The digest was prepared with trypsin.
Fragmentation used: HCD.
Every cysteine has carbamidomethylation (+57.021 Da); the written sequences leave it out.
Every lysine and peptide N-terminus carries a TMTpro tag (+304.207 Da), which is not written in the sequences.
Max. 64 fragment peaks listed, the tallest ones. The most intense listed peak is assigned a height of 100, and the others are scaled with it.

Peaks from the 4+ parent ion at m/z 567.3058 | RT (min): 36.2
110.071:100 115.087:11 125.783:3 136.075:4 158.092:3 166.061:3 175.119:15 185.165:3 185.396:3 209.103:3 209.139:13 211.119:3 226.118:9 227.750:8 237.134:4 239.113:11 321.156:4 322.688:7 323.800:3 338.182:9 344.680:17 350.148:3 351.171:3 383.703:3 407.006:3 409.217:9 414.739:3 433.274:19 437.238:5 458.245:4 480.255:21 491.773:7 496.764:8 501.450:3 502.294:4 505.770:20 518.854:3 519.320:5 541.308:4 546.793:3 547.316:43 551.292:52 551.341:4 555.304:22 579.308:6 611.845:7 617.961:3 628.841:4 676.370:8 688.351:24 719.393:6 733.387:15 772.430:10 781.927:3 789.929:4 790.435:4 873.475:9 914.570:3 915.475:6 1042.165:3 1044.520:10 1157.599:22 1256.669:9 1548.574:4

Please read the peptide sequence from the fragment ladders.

The neutral mass of the precursor (m/z 567.3058, 4+) is 2265.194 Da.

For the y series, read from the C-terminus and start from water plus a proton (19.018):
y1 175.119: +156.101 = R
y2 338.182: +163.063 = Y
y3 409.217: +71.035 = A
y4 480.255: +71.038 = A
y5 551.292: +71.037 = A
y6 688.351: +137.059 = H
y8 915.475: +227.124 = a gap consistent with A + R, or L/I + N, or Q + V
y9 1044.520: +129.045 = E
y10 1157.599: +113.079 = L/I
y11 1256.669: +99.070 = V
What is left from the last y ion to MH+: 1009.53 = an open gap

From a start of one proton (1.007), the b ions read from the N-terminal end:
b1 433.274: +432.267 = Q with the terminal +304.21
b2 547.316: +114.042 = N
b4 772.430: +225.114 = a gap consistent with P + Q
b5 873.475: +101.045 = T

Joining the ladders at b 873.475 and y 1256.669: 137.06 = H

Sequence with mass gaps: QN[225.114]THVLE[227.124]HAAAYR. Each L may be isoleucine.

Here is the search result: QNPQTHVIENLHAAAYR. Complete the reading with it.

225.114 Da is PQ, whose residues add up to 225.111.
227.124 Da is NL, whose residues add up to 227.127.
Its calculated mass is 2265.194 Da, and the precursor gives 2265.194.

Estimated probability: 99%
Ions assigned:
ion	m/z
y1	175.119
y2	338.182
y3	409.217
y4	480.255
y5	551.292
y6	688.351
y6(2+)	344.680
y8	915.475
y8(2+)	458.245
y9	1044.520
y10	1157.599
y10(2+)	579.308
y11	1256.669
y11(2+)	628.841
b1	433.274
b2	547.316
b4	772.430
b5	873.475
b6(2+)	505.770
b7(2+)	555.304
b8(2+)	611.845
b9(2+)	676.370
b10(2+)	733.387
b11(2+)	789.929
y1-NH3	158.092
y2-NH3	321.156
b6-H2O(2+)	496.764
b7-NH3(2+)	546.793
a2	519.320
int(HA)	209.103
int(HV-CO)	209.139
int(TH-CO)	211.119
int(PQ)	226.118
int(HV)	237.134
int(TH)	239.113
immonium H	110.071
immonium Y	136.075
b11(2+) 13C	790.435